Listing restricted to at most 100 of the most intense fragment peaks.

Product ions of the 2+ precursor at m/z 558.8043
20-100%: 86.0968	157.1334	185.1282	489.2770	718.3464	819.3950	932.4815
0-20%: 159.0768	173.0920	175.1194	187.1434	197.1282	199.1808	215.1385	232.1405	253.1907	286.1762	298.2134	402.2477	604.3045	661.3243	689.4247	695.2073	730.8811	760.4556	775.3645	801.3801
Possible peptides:
#1 ALITGGDSGIGR	high
Modifications: none
Molecular formula: C46H81N15O17
Theoretical neutral mass: 1115.5935 Da
Explained intensity: 95%
Bonds covered: 9 of 11
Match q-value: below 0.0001
Observed mass: 1115.594 Da
Order not shown by the fragments: A1-L2, G9-I10
Peaks accounted for:
819.3950 → y9
86.0968 → imm. L/I
718.3464 → y8
185.1282 → b2
157.1334 → a2
489.2770 → y5
932.4815 → y10
215.1385 → IT internal
187.1434 → IT-CO internal
661.3243 → y7
298.2134 → b3
232.1405 → y2
402.2477 → y4
175.1194 → y1
801.3801 → y9-H2O
604.3045 → y6
197.1282 → IT-H2O internal
159.0768 → TG internal

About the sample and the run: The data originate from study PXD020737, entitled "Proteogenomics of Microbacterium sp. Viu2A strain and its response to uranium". Organism(s): Microbacterium sp. The sample: strain: Viu2A. The enzyme used for digestion was trypsin. Run on Q Exactive HF.